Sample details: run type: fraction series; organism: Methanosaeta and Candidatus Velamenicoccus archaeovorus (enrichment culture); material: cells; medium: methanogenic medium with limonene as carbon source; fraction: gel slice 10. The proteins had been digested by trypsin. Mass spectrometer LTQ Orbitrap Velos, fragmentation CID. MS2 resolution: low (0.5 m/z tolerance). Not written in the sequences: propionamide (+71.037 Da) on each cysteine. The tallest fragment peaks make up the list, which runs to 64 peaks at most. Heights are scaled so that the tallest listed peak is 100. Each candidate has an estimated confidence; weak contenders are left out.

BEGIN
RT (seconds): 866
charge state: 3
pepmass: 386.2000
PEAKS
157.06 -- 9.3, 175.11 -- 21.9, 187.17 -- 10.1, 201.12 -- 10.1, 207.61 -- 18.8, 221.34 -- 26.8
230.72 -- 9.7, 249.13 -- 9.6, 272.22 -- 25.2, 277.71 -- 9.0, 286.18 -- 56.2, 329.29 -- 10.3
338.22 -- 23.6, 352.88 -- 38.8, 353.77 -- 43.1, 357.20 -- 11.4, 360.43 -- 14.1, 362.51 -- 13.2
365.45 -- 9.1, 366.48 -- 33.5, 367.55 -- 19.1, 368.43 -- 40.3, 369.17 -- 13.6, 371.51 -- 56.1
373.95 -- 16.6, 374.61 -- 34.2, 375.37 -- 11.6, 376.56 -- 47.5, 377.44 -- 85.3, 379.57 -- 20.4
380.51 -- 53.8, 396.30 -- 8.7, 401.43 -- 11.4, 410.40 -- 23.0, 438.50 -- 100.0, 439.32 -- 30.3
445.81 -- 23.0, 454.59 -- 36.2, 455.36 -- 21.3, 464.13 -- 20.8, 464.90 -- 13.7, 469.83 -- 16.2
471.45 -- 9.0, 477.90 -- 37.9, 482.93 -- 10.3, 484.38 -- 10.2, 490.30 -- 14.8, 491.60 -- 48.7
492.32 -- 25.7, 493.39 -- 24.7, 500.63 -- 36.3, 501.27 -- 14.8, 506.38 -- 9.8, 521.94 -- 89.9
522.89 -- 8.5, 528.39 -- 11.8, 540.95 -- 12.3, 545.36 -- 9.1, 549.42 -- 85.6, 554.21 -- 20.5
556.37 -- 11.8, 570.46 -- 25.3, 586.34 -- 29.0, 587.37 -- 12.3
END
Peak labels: 286.18 (b4(2+)), 380.51 (precursor-H2O(3+)), 500.63 (y7(2+)), 586.34 (y4), 338.22 (y2), 410.40 (b6(2+)), 175.11 (y1), 587.37 (y4 isotope)
Best match: RREEFTYR - 0.99
Modifications: none
Formula: C50H77N17O15
Theoretical neutral mass: 1155.5785 Da
Precursor error: -0.3 ppm
Share of listed intensity explained: 15%
Bonds covered: 4 of 7
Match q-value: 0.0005
Neutral mass: 1155.578 Da
Order taken from the database: R2-E4, F5-T6